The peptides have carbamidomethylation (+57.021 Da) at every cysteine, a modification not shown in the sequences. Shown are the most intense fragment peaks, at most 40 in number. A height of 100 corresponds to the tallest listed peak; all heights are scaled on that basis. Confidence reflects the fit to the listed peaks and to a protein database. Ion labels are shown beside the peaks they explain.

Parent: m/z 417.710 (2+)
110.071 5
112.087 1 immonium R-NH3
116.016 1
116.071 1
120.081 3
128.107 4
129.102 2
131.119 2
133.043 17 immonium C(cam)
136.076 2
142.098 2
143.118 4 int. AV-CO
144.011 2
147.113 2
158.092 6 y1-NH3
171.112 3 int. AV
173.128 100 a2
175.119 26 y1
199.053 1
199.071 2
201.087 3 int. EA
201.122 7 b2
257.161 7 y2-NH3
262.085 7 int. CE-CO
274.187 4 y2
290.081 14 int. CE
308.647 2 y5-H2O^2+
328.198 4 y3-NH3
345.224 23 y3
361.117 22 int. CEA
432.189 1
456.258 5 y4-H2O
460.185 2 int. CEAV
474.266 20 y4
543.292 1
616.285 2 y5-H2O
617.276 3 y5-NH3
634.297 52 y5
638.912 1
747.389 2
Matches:
- SLCEAVR | 99%
Modified residues: only the fixed ones; Calculated mass: 833.4065 Da; Explained intensity: 91%; Bonds covered: 5 of 6; Residues the ladder does not order: S1-L2

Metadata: Sample conditions: run type: standard. The peptide ions were fragmented by HCD. The sample consists of synthetic peptides.